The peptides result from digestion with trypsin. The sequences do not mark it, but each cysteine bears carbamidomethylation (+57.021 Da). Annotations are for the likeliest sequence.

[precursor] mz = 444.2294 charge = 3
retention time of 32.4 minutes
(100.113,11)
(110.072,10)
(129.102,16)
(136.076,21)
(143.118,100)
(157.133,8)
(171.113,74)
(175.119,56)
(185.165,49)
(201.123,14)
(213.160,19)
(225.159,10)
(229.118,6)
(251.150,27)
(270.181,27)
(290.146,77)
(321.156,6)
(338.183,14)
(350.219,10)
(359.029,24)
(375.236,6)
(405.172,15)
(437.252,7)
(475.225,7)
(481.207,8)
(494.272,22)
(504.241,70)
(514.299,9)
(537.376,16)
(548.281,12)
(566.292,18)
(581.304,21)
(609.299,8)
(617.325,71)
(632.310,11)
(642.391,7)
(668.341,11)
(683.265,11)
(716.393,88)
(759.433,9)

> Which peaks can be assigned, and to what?
y1 +R 175.119
y2 +Y 338.183
y3 +V 437.252
y4 +G 494.272
y5 +S 581.304
y6 +S 668.341
y11 2+ 609.299
b2 +LH 251.150
b3 +V 350.219
b5 +ES 566.292
y2-NH3 321.156
b5-H2O 548.281
H immonium 110.072
Y immonium 136.076

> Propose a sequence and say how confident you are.
LHVESPSSGVYR (0.99)

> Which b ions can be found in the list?
b2, b3 and b5.